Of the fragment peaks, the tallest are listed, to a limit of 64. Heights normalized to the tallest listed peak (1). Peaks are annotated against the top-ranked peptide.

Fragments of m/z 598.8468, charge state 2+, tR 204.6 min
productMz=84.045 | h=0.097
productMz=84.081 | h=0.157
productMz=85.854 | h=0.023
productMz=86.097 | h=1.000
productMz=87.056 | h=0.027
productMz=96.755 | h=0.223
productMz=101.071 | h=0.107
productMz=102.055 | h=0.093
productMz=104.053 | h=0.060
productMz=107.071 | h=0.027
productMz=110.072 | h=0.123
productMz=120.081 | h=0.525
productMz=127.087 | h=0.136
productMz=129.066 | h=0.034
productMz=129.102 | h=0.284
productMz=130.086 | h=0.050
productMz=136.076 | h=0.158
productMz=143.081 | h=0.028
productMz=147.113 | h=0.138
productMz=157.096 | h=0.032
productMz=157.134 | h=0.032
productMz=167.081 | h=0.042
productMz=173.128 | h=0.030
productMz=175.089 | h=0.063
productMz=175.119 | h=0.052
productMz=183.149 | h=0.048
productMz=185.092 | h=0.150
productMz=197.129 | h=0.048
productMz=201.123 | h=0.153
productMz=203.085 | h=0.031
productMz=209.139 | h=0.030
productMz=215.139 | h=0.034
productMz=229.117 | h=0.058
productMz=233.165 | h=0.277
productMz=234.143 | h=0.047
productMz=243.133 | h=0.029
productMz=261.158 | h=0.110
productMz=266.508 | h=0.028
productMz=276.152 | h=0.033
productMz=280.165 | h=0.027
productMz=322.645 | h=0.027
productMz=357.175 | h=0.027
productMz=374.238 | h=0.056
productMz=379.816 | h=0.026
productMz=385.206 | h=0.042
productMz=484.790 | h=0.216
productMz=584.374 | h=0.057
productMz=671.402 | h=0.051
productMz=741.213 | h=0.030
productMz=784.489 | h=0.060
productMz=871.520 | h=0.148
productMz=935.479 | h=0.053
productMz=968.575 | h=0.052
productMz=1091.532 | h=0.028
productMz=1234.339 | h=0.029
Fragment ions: 84.081 -> K-NH3 immonium, 86.097 -> L/I immonium, 87.056 -> N immonium, 129.102 -> y1-H2O+, 130.086 -> y1-NH3+, 147.113 -> y1+, 201.123 -> a2+, 229.117 -> b2+, 261.158 -> y2+, 374.238 -> y3+, 385.206 -> int(PSLS), 484.790 -> y9++, 584.374 -> y5+, 671.402 -> y6+, 784.489 -> y7+, 871.520 -> y8+, 968.575 -> y9+
Best hit: LDPSLSPILNK
Chance of being right: 0.99
PTMs: none
Formula: C54H93N13O17
Protein: Dynein axonemal heavy chain 2 (TRIADDRAFT_23475, B3RUD9)
Location: 3347-3357
Observed mass: 1195.679 Da

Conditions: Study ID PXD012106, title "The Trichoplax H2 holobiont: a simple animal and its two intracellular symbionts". The sample under study is from Trichoplax sp. H2. Experimental condition: material: whole animals. Enzyme used for proteolysis: trypsin. Which instrument and fragmentation? Q Exactive and HCD.